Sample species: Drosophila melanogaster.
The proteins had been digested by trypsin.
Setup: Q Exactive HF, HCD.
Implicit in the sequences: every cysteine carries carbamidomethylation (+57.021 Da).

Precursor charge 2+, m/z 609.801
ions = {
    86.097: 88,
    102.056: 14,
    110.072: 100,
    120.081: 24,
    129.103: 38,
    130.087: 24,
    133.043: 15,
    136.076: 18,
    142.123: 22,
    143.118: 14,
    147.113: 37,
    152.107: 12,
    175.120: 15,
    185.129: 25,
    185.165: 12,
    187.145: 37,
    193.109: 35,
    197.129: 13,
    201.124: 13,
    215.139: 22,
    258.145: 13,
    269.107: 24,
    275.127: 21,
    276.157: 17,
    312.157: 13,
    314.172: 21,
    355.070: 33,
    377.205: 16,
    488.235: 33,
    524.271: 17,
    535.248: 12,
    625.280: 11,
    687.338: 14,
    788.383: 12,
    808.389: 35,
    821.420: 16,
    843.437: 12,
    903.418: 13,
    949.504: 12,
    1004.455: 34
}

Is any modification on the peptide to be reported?
None to report.

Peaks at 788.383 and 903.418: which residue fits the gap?
Gap 115.035: aspartate (D), residue mass 115.027.

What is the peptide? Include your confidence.
LTTDTYFTEK
Probability: 0.99
Competing matches: nothing close

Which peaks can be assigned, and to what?
| m/z | ion |
|---|---|
| 86.097 | Imm-L/I |
| 102.056 | Imm-E |
| 120.081 | Imm-F |
| 129.103 | y1-H2O |
| 130.087 | y1-NH3 |
| 136.076 | Imm-Y |
| 147.113 | y1 |
| 187.145 | a2 |
| 197.129 | b2-H2O |
| 215.139 | b2 |
| 258.145 | y2-H2O |
| 276.157 | y2 |
| 377.205 | y3 |
| 524.271 | y4 |
| 687.338 | y5 |
| 788.383 | y6 |
| 903.418 | y7 |
| 1004.455 | y8 |

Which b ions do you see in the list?
b2.